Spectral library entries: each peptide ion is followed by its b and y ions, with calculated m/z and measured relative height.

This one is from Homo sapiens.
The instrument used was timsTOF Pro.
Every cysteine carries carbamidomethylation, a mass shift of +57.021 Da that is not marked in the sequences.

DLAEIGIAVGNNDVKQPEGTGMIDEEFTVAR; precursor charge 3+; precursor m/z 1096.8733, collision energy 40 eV
300.155|796 b3
599.304|398 b6
755.399|710 b15++
966.453|617 y8
1061.510|999 y19++
1175.553|679 y21++
1282.627|468 b13

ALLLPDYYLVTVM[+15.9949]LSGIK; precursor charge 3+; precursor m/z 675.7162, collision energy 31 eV
298.213|999 b3
332.689|510 y6++
404.250|599 y4
411.297|379 b4
432.747|683 y8++
482.281|846 y9++
517.334|558 y5
623.376|473 b6
664.370|573 y6
763.438|505 y7
786.440|415 b7
807.926|294 y14++
864.468|720 y15++
864.486|683 y8
949.503|500 b8
963.554|337 y9
1062.587|358 b9
1076.638|53 y10
1161.655|473 b10

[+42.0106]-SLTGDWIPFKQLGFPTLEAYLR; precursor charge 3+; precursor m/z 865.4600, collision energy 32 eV
344.182|8 b3
516.230|37 b5
640.356|35 y11++
702.309|11 b6
743.390|57 b13++
815.393|35 b7
865.451|999 b15++
865.478|75 y7
890.493|119 y15++
912.446|84 b8
947.035|49 y16++
1040.075|55 y17++

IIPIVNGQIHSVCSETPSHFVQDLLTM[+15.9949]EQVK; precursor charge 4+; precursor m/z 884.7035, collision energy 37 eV
227.175|842 b2
650.318|539 y5
733.882|747 y12++
751.365|582 y6
845.927|704 y14++
864.450|678 y7
977.534|686 y8
1035.526|981 b19++
1092.561|113 y9
1133.030|999 y19++
1182.564|191 y20++

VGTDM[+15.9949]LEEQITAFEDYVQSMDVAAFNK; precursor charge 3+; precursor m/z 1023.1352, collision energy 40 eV
261.156|719 y2
408.224|671 y3
479.261|999 y4
520.207|703 b5
550.298|736 y5
555.766|408 y10++
605.300|583 y11++
649.367|384 y6
686.832|871 y12++
762.334|623 b7
764.394|583 y7
891.376|519 b8
895.434|471 y8
968.443|671 y17++
982.466|535 y9
1019.435|519 b9
1110.525|464 y10
1132.519|511 b10
1209.593|312 y11
1233.567|448 b11
1304.604|368 b12

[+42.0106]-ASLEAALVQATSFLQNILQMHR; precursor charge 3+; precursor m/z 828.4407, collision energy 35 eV
314.171|535 b3
443.214|999 b4
514.251|243 b5
650.353|416 y10++
797.440|621 b8

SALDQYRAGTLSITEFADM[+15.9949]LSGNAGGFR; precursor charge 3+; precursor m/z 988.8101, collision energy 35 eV
436.230|740 y4
678.332|89 y7
679.812|170 y13++
765.364|526 y8
878.448|999 y9
1025.483|392 y10
1140.510|285 y11
1144.049|482 b21++
1265.100|758 b24++

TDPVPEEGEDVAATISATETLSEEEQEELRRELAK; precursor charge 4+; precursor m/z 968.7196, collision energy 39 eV
217.082|788 b2
314.135|697 b3
413.203|584 b4
616.378|921 y5
639.298|387 b6
768.341|197 b7
825.362|478 b8
873.437|999 y14++
929.979|591 y15++
1045.024|894 y17++
1069.432|739 b10
1095.548|619 y18++
1131.066|352 y19++
1168.500|359 b11
1174.582|542 y20++
1411.622|338 b14

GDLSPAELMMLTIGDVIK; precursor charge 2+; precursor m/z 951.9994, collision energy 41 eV
286.140|760 b3
373.172|726 b4
474.292|854 y4
644.398|478 y6
745.445|555 y7
783.388|811 b8
858.529|811 y8
989.570|999 y9
1045.469|572 b10
1120.610|452 y10

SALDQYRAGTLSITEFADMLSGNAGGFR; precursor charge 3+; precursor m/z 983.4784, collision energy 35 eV
322.187|825 y2
379.209|389 y3
621.310|261 y6
678.309|461 b6
678.332|481 y7
739.386|451 b14++
765.364|999 y8
834.410|312 b7
877.441|210 b16++
878.448|200 y9
905.448|108 b8
912.960|487 b17++
970.473|809 b18++
1009.488|46 y10
1035.994|282 b19++
1092.536|456 b20++
1124.515|102 y11
1136.052|507 b21++

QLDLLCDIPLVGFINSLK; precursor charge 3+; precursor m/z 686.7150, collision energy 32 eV
461.272|864 y4
470.261|601 b4
495.803|743 y9++
544.329|623 y10++
574.356|383 y5
583.345|984 b5
721.424|518 y6
778.446|473 y7
858.403|571 b7
877.514|766 y8
971.487|999 b8
990.598|443 y9
1087.651|473 y10